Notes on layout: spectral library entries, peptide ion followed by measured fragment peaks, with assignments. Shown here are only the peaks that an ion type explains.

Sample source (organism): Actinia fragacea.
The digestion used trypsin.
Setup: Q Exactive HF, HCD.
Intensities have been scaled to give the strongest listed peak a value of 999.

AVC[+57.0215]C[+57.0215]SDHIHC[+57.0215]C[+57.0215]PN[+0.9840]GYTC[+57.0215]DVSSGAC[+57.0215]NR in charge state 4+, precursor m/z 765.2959
133.043 ... 220 immonium C(cam)
136.076 ... 116 immonium Y
143.118 ... 162 a2
171.113 ... 80 b2
175.120 ... 35 y1
262.086 ... 34 TC[+57.0215] internal
275.081 ... 87 C[+57.0215]N internal
321.070 ... 39 C[+57.0215]C[+57.0215] internal
331.143 ... 34 b3
376.128 ... 37 SGAC[+57.0215] internal
449.193 ... 78 y3
520.231 ... 73 y4
577.252 ... 264 y5
664.284 ... 386 y6
700.752 ... 52 b11²⁺
733.303 ... 32 y7-H2O
751.315 ... 999 y7
806.792 ... 86 b13²⁺
835.303 ... 186 b14²⁺
850.384 ... 98 y8
916.834 ... 153 b15²⁺
943.374 ... 35 b8
958.352 ... 132 b16-H2O²⁺
967.355 ... 72 b16²⁺
1038.864 ... 30 b17-NH3²⁺
1047.371 ... 48 b17²⁺
1080.434 ... 49 b9
1095.880 ... 30 b18-H2O²⁺
1240.457 ... 30 b10
1400.488 ... 53 b11
Assignment confidence: 95%

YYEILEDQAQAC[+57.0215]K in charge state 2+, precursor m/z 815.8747
102.056 ... 40 immonium E
129.103 ... 135 y1-H2O
130.087 ... 53 y1-NH3
133.043 ... 64 immonium C(cam)
136.076 ... 828 immonium Y
147.113 ... 131 y1
215.140 ... 120 EI-CO internal
232.076 ... 37 AC[+57.0215] internal
243.135 ... 118 EI internal
244.093 ... 33 DQ internal
265.119 ... 40 YE-CO internal
289.133 ... 34 y2-H2O
293.114 ... 171 YE internal
299.140 ... 999 a2
307.144 ... 261 y2
327.134 ... 622 b2
378.181 ... 206 y3
406.198 ... 97 YEI internal
456.177 ... 625 b3
489.212 ... 69 y4-NH3
506.240 ... 141 y4
541.266 ... 58 a4
569.262 ... 105 b4
577.277 ... 148 y5
688.308 ... 65 y6-NH3
705.335 ... 143 y6
820.362 ... 241 y7
931.392 ... 66 y8-H2O
932.382 ... 41 y8-NH3
949.404 ... 450 y8
1062.489 ... 618 y9
1175.573 ... 269 y10
1286.608 ... 54 y11-H2O
1304.615 ... 236 y11
Assignment confidence: 99%

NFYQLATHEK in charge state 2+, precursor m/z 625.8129
101.072 ... 120 immonium Q
102.056 ... 77 immonium E
110.072 ... 399 immonium H
120.081 ... 432 immonium F
129.103 ... 901 y1-H2O
130.087 ... 167 y1-NH3
136.076 ... 724 immonium Y
147.113 ... 301 y1
157.134 ... 74 LA-CO internal
185.129 ... 60 LA internal
234.124 ... 999 a2
258.145 ... 102 y2-H2O
262.119 ... 360 b2
276.156 ... 63 y2
292.129 ... 139 YQ internal
405.213 ... 65 y7-NH3²⁺
413.215 ... 202 y3
425.182 ... 244 b3
439.193 ... 66 ATHE internal
514.263 ... 177 y4
552.279 ... 56 FYQL internal
585.300 ... 287 y5
698.384 ... 320 y6
808.433 ... 87 y7-H2O
809.417 ... 255 y7-NH3
826.443 ... 237 y7
989.506 ... 580 y8
Assignment confidence: 99%